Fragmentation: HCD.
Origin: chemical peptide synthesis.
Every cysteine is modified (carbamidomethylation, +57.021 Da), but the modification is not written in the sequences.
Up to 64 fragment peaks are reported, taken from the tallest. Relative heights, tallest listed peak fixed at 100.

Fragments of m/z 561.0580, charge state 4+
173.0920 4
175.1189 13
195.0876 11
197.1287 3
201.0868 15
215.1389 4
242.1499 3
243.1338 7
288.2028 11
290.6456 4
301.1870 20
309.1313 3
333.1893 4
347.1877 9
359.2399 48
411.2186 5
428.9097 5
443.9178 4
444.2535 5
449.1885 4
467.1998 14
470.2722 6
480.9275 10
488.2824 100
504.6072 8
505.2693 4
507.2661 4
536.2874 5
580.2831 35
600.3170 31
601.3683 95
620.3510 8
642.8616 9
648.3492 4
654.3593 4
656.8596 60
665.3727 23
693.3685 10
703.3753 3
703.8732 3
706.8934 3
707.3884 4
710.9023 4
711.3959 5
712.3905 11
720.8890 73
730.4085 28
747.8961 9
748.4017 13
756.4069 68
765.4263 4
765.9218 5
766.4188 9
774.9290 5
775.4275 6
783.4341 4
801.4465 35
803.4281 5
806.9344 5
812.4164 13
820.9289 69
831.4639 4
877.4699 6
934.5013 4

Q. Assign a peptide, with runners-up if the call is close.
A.
* GHNSALLQIHQLQAELEALR: 99%

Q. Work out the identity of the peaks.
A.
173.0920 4 internal AE-CO
175.1189 13 y1
195.0876 11 b2
197.1287 3 unknown
201.0868 15 internal AE
215.1389 4 internal EL-CO
242.1499 3 internal LQ
243.1338 7 internal EL
288.2028 11 y2
290.6456 4 b6²⁺
301.1870 20 y5²⁺
309.1313 3 b3
333.1893 4 unknown
347.1877 9 b7²⁺
359.2399 48 y3
411.2186 5 b8²⁺
428.9097 5 unknown
443.9178 4 unknown
444.2535 5 unknown
449.1885 4 b5-H2O
467.1998 14 b5
470.2722 6 y4-H2O
480.9275 10 b13³⁺
488.2824 100 y4
504.6072 8 b14³⁺
505.2693 4 unknown
507.2661 4 internal QIHQ
536.2874 5 b10²⁺
580.2831 35 b6
600.3170 31 b11²⁺
601.3683 95 y5
620.3510 8 unknown
642.8616 9 unknown
648.3492 4 b12-NH3²⁺
654.3593 4 y11²⁺
656.8596 60 b12²⁺
665.3727 23 a7
693.3685 10 b7
703.3753 3 unknown
703.8732 3 unknown
706.8934 3 unknown
707.3884 4 unknown
710.9023 4 y12²⁺
711.3959 5 unknown
712.3905 11 unknown
720.8890 73 b13²⁺
730.4085 28 y6
747.8961 9 b14-NH3²⁺
748.4017 13 b14-NH3²⁺ iso1
756.4069 68 b14²⁺
765.4263 4 unknown
765.9218 5 y13-H2O²⁺
766.4188 9 y13-NH3²⁺
774.9290 5 y13²⁺
775.4275 6 y13²⁺ iso1
783.4341 4 y7-H2O
801.4465 35 y7
803.4281 5 unknown
806.9344 5 unknown
812.4164 13 b15-NH3²⁺
820.9289 69 b15²⁺
831.4639 4 y14²⁺
877.4699 6 b16²⁺
934.5013 4 b9

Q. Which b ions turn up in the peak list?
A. b2, b3, b5, b6, b7, b8, b9, b10, b11, b12, b13, b14, b15 and b16.

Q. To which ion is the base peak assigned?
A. That peak, m/z 488.2824, is y4: the last 4 residues (EALR), charge 1+.

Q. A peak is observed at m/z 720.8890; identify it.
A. That peak, m/z 720.8890, is b13²⁺: the first 13 residues (GHNSALLQIHQLQ), charge 2+.

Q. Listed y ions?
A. y1, y2, y3, y4, y5, y6, y7, y11, y12, y13 and y14.